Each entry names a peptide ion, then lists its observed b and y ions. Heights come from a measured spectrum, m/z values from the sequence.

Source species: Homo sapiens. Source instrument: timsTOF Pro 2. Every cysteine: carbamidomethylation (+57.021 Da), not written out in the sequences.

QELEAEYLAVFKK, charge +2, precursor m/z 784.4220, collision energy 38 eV
<peaks>
258.108 [77] b2
371.193 [63] b3
422.276 [93] y3
500.235 [64] b4
521.345 [57] y4
571.272 [44] b5
592.382 [25] y5
700.315 [85] b6
705.466 [92] y6
868.529 [69] y7
976.462 [63] b8
1068.609 [100] y9
1197.651 [29] y10
1310.735 [23] y11
1421.731 [29] b12
</peaks>

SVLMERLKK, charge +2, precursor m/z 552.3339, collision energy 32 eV
<peaks>
388.292 [63] y3
544.393 [100] y4
560.275 [96] b5
673.436 [62] y5
716.376 [66] b6
804.476 [73] y6
917.560 [51] y7
957.555 [96] b8
</peaks>

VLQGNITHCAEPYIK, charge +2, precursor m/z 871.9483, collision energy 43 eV
<peaks>
398.240 [100] b4
720.393 [60] y6
1017.482 [34] y8
1223.584 [42] b11
1345.657 [19] y11
</peaks>